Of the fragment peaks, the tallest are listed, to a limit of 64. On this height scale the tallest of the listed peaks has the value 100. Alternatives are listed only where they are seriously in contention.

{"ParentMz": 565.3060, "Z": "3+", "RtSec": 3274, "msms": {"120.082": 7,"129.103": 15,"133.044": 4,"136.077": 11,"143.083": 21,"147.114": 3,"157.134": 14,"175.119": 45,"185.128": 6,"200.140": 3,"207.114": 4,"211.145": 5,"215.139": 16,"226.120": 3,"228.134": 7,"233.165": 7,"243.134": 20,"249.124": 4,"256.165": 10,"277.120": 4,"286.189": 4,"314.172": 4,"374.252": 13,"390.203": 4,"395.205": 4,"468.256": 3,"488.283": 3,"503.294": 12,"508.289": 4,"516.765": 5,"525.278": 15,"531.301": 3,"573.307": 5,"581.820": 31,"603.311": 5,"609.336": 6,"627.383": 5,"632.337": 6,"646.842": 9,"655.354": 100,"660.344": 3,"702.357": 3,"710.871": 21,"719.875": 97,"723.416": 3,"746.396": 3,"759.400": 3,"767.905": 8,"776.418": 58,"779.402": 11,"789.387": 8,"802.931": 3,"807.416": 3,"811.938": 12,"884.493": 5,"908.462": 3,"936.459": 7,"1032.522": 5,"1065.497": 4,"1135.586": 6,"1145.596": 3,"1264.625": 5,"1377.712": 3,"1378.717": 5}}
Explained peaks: 175.119: y1, 374.252: y3, 503.294: y4, 632.337: y5, 779.402: y6, 390.203: y6^2+, 468.256: y7^2+, 525.278: y8^2+, 581.820: y9^2+, 655.354: y10^2+, 719.875: y11^2+, 776.418: y12^2+, 811.938: y13^2+, 143.083: b2, 256.165: b3, 759.400: b7, 286.189: y2-17, 1032.522: y8-17, 516.765: y8-17^2+, 1145.596: y9-17, 573.307: y9-17^2+, 646.842: y10-17^2+, 710.871: y11-18^2+, 767.905: y12-17^2+, 802.931: y13-18^2+, 157.134: int(AL-28), 185.128: int(AL), 200.140: int(AK), 215.139: int(LE-28), 228.134: int(LN), 243.134: int(LE), 249.124: int(EF-28), 277.120: int(EF), 314.172: int(ALE), 531.301: int(FLNR), 120.082: imm(F)
What it could be: {"AALEFLNRFEEAKR": "near certain, 99%"}
PTMs: none
Molecular formula: C76H120N22O22
Precursor error: +0.8 ppm
Matched intensity: 81%
Protein: Stress-induced-phosphoprotein 1 (STIP1, P31948)
Location: 80-93
Observed mass: 1692.896 Da
Order not fixed by the main ion series: A12-K13

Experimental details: Sample origin: Homo sapiens. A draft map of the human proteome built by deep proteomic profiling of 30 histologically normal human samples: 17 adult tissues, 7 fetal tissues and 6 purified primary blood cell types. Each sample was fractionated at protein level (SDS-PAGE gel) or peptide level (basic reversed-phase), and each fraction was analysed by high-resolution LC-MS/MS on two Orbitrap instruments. Experimental condition: clinical group: histologically normal; time: fetal; material: ovary; extract: basic reversed-phase peptide fractionation; method: basic reversed-phase fractionation, LTQ Orbitrap Elite; fraction: 13. Ions fragmented via HCD.